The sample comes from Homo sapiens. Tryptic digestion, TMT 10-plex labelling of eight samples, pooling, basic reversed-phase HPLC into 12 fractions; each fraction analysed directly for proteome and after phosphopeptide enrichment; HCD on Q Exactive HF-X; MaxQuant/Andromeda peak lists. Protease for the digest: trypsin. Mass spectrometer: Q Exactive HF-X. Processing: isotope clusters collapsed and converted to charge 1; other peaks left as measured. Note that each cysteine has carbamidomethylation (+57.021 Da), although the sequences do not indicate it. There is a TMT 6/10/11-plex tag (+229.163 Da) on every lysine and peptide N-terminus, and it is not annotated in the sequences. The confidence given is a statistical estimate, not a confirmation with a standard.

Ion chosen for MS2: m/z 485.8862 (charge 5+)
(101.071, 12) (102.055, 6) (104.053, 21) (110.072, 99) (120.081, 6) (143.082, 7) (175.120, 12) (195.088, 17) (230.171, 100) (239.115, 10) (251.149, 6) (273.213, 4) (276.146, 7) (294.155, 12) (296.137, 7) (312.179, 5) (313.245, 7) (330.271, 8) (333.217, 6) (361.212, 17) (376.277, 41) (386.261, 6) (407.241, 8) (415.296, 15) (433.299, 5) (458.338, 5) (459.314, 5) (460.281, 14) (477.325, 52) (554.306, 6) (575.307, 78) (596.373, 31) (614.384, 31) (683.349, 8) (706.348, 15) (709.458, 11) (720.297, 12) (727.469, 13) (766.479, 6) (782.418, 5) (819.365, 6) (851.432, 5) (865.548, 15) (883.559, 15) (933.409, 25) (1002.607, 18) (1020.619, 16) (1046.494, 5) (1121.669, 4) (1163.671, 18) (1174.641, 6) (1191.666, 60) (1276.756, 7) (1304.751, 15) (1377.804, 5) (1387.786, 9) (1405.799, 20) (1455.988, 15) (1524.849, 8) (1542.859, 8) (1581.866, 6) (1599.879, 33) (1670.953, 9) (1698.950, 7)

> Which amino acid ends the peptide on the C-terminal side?
It is lysine (K).

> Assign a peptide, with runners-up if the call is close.
MVDMQKLTHGVLHTK
Estimated probability: 99%

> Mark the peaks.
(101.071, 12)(Q immonium) (102.055, 6)(unassigned) (104.053, 21)(M immonium) (110.072, 99)(H immonium) (120.081, 6)(unassigned) (143.082, 7)(unassigned) (175.120, 12)(unassigned) (195.088, 17)(internal HG) (230.171, 100)(cleaved tag) (239.115, 10)(internal TH) (251.149, 6)(internal LH) (273.213, 4)(unassigned) (276.146, 7)(unassigned) (294.155, 12)(internal HGV) (296.137, 7)(internal THG) (312.179, 5)(unassigned) (313.245, 7)(unassigned) (330.271, 8)(unassigned) (333.217, 6)(a(1)) (361.212, 17)(b(1)) (376.277, 41)(y(1)) (386.261, 6)(unassigned) (407.241, 8)(internal HGVL) (415.296, 15)(unassigned) (433.299, 5)(unassigned) (458.338, 5)(unassigned) (459.314, 5)(y(2)-H2O) (460.281, 14)(b(2)) (477.325, 52)(y(2)) (554.306, 6)(unassigned) (575.307, 78)(b(3)) (596.373, 31)(y(3)-H2O) (614.384, 31)(y(3)) (683.349, 8)(unassigned) (706.348, 15)(b(4)) (709.458, 11)(y(4)-H2O) (720.297, 12)(unassigned) (727.469, 13)(y(4)) (766.479, 6)(unassigned) (782.418, 5)(unassigned) (819.365, 6)(unassigned) (851.432, 5)(unassigned) (865.548, 15)(y(6)-H2O) (883.559, 15)(y(6)) (933.409, 25)(unassigned) (1002.607, 18)(y(7)-H2O) (1020.619, 16)(y(7)) (1046.494, 5)(unassigned) (1121.669, 4)(y(8)) (1163.671, 18)(a(6)) (1174.641, 6)(b(6)-NH3) (1191.666, 60)(b(6)) (1276.756, 7)(a(7)) (1304.751, 15)(b(7)) (1377.804, 5)(a(8)) (1387.786, 9)(b(8)-H2O) (1405.799, 20)(b(8)) (1455.988, 15)(unassigned) (1524.849, 8)(b(9)-H2O) (1542.859, 8)(b(9)) (1581.866, 6)(b(10)-H2O) (1599.879, 33)(b(10)) (1670.953, 9)(a(11)) (1698.950, 7)(b(11))

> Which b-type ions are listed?
b1, b2, b3, b4, b6, b7, b8, b9, b10 and b11.

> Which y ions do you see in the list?
y1, y2, y3, y4, y6, y7 and y8.